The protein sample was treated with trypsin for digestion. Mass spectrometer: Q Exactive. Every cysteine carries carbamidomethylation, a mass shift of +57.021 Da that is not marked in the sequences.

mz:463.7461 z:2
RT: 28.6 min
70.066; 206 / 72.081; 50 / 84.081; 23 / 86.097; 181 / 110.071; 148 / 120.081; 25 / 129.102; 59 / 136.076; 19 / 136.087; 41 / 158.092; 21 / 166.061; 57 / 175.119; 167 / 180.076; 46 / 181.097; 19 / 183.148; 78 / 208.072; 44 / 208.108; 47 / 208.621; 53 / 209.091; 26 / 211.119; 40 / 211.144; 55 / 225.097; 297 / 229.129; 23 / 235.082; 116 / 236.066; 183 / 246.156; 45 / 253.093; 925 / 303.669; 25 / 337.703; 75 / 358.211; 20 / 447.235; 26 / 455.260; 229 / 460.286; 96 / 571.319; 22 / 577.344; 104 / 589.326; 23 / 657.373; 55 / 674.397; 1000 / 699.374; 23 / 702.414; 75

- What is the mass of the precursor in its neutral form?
  925.478 Da; that is (m/z − 1.00728) times 2.

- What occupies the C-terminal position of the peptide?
  It is arginine (R).

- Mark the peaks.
  y1+ 175.119
y2+ 246.156
y5+ 577.344
y6+ 674.397
y6++ 337.703
b2+ 253.093
y1-NH3+ 158.092
y2-NH3+ 229.129
y4-NH3+ 447.235
y6-NH3+ 657.373
b2-H2O+ 235.082
a2+ 225.097
PL-CO internal 183.148
PL internal 211.144
PLF internal 358.211
immonium P 70.066
immonium L/I 86.097
immonium H 110.071
immonium F 120.081

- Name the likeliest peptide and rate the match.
  DHPLFAAR
Estimated probability: 99%

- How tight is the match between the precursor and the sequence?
  The calculated m/z is 463.7458, so the error is +0.7 ppm.

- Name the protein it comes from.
  NADH-quinone oxidoreductase (JAO13_18275, A0A8I1AMY5, Burkholderia cepacia), residues 383 to 390 (shared; other genes: 19).